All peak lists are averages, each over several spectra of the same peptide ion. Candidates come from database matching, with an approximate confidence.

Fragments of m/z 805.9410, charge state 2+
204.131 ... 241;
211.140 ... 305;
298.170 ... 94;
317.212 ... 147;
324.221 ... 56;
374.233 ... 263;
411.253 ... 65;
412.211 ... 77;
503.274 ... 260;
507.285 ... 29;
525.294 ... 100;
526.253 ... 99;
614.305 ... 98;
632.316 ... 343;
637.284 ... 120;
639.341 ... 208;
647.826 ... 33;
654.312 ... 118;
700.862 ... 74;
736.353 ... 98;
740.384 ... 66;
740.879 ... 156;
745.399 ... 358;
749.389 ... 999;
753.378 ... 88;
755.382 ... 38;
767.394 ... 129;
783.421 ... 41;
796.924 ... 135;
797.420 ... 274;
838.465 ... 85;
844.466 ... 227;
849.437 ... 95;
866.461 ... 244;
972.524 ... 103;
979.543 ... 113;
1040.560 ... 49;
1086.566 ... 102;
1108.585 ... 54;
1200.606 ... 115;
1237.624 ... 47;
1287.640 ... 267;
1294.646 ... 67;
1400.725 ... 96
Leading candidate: IPLSNNQVIEEGLGK, probability 0.99
Intensity explained: 93%
Cleavages seen: 13 of 14
Order not fixed by the main ion series: G14-K15
Fragment assignments:
y14^2: 749.39
y7: 745.40
y6: 632.32
b2: 211.14
p-NH3^2: 797.42
y12: 1287.64
y4: 374.23
y5: 503.27
b8: 866.46
y2: 204.13
y8: 844.47
b6: 639.34
y14-NH3^2: 740.88
y3: 317.21
p-H2O^2: 796.92
b7: 767.39
internal-PLSNNQ: 654.31
y11: 1200.61
b9: 979.54
y9: 972.52
y10: 1086.57
b5: 525.29
internal-PLSNN: 526.25
y6-H2O: 614.31
y13: 1400.73
b8-NH3: 849.44
internal-PLS: 298.17
a8: 838.47
internal-PLSN: 412.21
y13^2: 700.86
b12: 1294.65
y14-H2O^2: 740.38
b4: 411.25
b3: 324.22
b10: 1108.59
b11: 1237.62
b5-H2O: 507.29

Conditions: Sample source (organism): Zea mays. The data were collected using CID fragmentation.